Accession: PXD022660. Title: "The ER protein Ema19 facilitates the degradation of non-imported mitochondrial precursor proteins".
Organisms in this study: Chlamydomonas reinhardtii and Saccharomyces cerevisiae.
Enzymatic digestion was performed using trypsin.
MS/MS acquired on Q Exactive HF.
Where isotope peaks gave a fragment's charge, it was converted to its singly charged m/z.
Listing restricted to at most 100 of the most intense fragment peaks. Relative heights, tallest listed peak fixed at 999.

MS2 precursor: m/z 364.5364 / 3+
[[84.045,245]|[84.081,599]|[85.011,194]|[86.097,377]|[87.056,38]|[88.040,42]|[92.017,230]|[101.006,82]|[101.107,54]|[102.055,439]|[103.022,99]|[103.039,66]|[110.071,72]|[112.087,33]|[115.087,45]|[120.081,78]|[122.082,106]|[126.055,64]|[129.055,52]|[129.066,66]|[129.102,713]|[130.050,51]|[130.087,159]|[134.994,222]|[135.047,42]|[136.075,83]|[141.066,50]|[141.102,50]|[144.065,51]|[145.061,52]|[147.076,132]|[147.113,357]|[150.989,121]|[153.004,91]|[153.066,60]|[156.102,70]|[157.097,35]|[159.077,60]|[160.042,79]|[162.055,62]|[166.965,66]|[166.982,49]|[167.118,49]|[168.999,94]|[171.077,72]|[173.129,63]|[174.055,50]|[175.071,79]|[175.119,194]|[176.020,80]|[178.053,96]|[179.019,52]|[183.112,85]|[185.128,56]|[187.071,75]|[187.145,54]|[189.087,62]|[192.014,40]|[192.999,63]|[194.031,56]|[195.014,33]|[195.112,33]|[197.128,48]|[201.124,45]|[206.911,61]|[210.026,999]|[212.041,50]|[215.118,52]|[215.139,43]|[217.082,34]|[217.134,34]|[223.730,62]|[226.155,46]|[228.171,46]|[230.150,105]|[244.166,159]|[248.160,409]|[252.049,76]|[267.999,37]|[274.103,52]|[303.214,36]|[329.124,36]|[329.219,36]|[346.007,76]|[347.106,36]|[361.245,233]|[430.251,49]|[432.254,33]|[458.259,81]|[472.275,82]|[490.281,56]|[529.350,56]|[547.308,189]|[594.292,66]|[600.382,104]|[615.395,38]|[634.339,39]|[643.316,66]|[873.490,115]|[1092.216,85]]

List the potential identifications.
KVTESGEITK [firm, 99%]

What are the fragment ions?
immonium E-H2O 84.045, immonium K-NH3 84.081, immonium L/I 86.097, a1 101.107, immonium E 102.055, y1-H2O 129.102, y1-NH3 130.087, y1 147.113, b2 228.171, y2-H2O 230.150, y2 248.160, int ESG 274.103, b3 329.219, y3 361.245, b4 458.259, y4-H2O 472.275, y5 547.308, y6 634.339

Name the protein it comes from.
H/ACA ribonucleoprotein complex subunit NOP10 (NOP10, Q6Q547, Saccharomyces cerevisiae), residues 19 to 28.

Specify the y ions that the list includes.
y1, y2, y3, y5 and y6.

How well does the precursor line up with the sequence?
Theoretical m/z 364.5363; mass error +0.3 ppm.